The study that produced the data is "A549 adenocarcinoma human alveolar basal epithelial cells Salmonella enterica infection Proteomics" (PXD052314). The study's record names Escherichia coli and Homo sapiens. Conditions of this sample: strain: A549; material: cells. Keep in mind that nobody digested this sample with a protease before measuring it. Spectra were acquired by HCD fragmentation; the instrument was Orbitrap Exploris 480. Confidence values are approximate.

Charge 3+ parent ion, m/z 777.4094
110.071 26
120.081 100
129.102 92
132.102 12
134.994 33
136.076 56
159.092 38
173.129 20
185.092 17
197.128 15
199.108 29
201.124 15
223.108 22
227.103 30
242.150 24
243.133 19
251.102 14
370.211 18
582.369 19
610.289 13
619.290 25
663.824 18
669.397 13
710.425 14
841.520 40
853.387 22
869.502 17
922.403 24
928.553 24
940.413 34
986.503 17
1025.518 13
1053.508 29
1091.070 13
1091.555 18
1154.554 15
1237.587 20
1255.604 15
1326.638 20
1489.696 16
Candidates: {"[Acetyl]-AERGYSFSLTTFSPSGKLVQI": "99%"}
Modified residues: acetylation on the N-terminus
Elemental formula: C106H164N26O33
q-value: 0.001
From protein: Proteasome subunit alpha type-2 (PSMA2, P25787)
Protein positions: 2-22
Ion assignments:
132.102,y1+
841.520,y8+
928.553,y9+
619.290,b5+
853.387,b7+
940.413,b8+
1053.508,b9+
1154.554,b10+
1255.604,b11+
1489.696,b13+
986.503,b18++
242.150,y2-H2O+
243.133,y2-NH3+
922.403,b8-H2O+
1237.587,b11-H2O+
1091.070,b20-H2O++
1091.555,b20-NH3++
1025.518,a9+
173.129,internal SL-CO
185.092,internal SP
201.124,internal SL
223.108,internal YS-CO
251.102,internal YS
370.211,internal PSGK
582.369,internal PSGKLV
120.081,Imm-F
136.076,Imm-Y